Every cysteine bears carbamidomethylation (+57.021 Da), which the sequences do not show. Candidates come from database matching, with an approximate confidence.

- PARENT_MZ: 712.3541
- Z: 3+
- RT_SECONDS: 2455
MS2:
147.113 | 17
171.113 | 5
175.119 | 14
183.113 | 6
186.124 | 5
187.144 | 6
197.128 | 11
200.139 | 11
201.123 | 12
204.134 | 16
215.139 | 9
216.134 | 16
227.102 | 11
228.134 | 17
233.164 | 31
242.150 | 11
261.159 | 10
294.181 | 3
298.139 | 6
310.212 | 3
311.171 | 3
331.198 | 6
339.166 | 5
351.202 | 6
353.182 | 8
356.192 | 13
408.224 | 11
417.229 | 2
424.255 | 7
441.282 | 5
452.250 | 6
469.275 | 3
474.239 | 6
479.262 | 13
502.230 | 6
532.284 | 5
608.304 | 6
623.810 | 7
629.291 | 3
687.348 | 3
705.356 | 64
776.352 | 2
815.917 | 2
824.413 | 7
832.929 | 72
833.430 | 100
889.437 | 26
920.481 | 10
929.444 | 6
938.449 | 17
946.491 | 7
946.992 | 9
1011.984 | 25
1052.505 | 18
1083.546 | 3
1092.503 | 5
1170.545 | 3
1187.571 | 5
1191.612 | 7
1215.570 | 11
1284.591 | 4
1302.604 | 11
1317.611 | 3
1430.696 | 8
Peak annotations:
- 147.113: y1 +K
- 204.134: y2 +G
- 351.202: y3 +F
- 408.224: y4 +G
- 479.262: y5 +A
- 608.304: y6 +E
- 705.356: y7 +P
- 353.182: y7++
- 417.229: y8++ +K
- 920.481: y9 +S
- 1083.546: y10 +Y
- 623.810: y11++ +Y
- 815.917: y14++ +RLD
- 261.159: b2 +IF
- 889.437: b7
- 1052.505: b8 +Y
- 1215.570: b9 +Y
- 1302.604: b10 +S
- 1430.696: b11 +K
- 186.124: y2-H2O
- 687.348: y7-H2O
- 929.444: y16-NH3++
- 1284.591: b10-H2O
- 233.164: a2
- 1187.571: a9
- 298.139: internal-PEA
- 502.230: internal-PEAGF
Candidate: IFEDRLDYYSKPEAGFGK [secure, 99%]
Theoretical neutral mass: 2134.0371 Da
Precursor error: +1.6 ppm
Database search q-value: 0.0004
Neutral mass: 2134.040 Da

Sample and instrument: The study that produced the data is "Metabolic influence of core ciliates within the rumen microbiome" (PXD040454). Sample organism: Capra hircus. The sample: material: rumen fluid. The digestion used trypsin. Measured on Q Exactive HF.